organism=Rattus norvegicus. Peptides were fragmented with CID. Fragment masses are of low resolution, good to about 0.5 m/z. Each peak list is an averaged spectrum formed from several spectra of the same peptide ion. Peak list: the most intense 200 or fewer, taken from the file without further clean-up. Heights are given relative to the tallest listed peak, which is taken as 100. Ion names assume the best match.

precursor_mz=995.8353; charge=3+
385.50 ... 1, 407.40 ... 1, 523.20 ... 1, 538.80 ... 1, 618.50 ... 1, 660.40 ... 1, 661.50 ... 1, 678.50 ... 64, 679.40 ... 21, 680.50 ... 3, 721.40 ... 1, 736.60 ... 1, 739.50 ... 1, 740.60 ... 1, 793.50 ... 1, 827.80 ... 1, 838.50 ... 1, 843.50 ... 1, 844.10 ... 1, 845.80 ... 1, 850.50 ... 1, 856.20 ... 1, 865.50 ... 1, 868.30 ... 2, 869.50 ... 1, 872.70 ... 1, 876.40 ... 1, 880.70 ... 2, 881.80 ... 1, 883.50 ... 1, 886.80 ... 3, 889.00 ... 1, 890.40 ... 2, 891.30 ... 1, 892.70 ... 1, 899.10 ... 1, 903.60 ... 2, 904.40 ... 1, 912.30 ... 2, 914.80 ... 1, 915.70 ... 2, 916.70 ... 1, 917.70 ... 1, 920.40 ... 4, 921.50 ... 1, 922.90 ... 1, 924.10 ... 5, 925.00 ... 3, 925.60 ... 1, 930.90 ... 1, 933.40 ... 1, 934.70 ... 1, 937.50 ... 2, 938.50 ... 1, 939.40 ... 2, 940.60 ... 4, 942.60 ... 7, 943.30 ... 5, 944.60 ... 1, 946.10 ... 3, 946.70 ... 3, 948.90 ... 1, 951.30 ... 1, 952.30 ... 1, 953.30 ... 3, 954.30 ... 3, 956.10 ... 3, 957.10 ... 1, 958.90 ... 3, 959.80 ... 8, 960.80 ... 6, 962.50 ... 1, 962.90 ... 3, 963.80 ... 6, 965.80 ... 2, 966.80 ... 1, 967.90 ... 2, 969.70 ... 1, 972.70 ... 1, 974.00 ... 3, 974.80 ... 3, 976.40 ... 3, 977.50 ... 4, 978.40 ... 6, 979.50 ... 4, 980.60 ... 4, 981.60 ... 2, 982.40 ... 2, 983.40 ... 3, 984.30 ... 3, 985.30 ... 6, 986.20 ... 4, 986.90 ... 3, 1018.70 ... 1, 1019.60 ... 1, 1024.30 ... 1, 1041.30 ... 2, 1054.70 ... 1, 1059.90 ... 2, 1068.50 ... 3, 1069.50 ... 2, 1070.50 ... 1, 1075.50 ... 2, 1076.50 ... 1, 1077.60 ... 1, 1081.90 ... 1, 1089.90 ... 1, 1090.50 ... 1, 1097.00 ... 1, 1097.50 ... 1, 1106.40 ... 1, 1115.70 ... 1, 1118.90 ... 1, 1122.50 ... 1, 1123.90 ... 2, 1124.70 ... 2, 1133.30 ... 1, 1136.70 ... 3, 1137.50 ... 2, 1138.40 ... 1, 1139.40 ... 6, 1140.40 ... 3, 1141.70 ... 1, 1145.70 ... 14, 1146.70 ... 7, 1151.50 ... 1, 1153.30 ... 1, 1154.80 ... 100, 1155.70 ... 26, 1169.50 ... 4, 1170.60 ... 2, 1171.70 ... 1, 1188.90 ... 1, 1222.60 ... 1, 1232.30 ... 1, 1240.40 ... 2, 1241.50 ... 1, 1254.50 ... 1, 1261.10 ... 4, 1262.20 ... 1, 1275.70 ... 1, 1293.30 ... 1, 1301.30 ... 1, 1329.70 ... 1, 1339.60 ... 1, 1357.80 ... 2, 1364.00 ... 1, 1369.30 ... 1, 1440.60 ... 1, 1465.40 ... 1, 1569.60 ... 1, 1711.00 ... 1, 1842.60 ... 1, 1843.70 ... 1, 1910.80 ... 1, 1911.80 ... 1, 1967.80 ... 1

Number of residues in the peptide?
30 amino acid residues.

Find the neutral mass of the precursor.
It comes to 2984.484 Da, via (m/z − 1.00728) × 3.

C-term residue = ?
R (arginine).

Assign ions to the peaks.
678.50 (y6) | 679.40 (y6 iso1) | 924.10 (y19^2+) | 939.40 (b9) | 953.30 (y29^3+) | 956.10 (b20^2+) | 959.80 (y20^2+) | 1068.50 (b10) | 1069.50 (b10 iso1) | 1075.50 (y10) | 1076.50 (y10 iso1) | 1139.40 (b11) | 1140.40 (b11 iso1) | 1145.70 (b24-18^2+) | 1154.80 (b24^2+)

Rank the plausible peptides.
* KVTHGSEEAEAPGTASSAAEGPKDPPVLPR (very likely)

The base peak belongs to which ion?
The peak at m/z 1154.80 comes from b24^2+, that is, the first 24 residues (KVTHGSEEAEAPGTASSAAEGPKD), charge 2+.

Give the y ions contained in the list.
y6, y10, y19, y20 and y29.